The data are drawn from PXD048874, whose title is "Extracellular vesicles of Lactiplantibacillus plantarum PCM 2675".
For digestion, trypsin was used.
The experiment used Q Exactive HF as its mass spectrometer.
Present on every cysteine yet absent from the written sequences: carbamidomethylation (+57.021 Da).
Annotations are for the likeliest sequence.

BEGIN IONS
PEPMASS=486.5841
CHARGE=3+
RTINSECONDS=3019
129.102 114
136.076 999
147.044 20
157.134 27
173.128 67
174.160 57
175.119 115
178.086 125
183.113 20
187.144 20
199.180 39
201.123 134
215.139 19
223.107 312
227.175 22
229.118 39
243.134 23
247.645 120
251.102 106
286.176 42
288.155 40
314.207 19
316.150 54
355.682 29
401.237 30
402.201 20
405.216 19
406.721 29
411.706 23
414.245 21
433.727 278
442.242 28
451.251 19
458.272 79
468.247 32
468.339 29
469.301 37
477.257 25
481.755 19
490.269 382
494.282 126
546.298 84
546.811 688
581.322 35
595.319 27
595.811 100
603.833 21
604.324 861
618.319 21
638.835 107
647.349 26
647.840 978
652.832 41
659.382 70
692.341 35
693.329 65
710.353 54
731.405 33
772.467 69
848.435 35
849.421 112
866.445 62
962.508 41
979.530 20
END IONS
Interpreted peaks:
175.119 y1
494.282 y3
247.645 y3^2
710.353 y5
355.682 y5^2
405.216 y6^2
866.445 y7
433.727 y7^2
979.530 y8
490.269 y8^2
546.811 y9^2
604.324 y10^2
647.840 y11^2
251.102 b2
477.257 y3-NH3
692.341 y5-H2O
693.329 y5-NH3
848.435 y7-H2O
962.508 y8-NH3
481.755 y8-NH3^2
595.319 y10-H2O^2
595.811 y10-NH3^2
638.835 y11-H2O^2
223.107 a2
173.128 VT-CO internal
183.113 VT-H2O internal
199.180 LL-CO internal
201.123 VT internal
227.175 LL internal
229.118 N(deam)L internal
316.150 SN(deam)L internal
136.076 imm. Y
Putative peptide: YSN(deam)LLGVTDYRR, probability 50% / YSN(deam)LIGVTDYRR, probability 50%
Observed mass: 1456.730 Da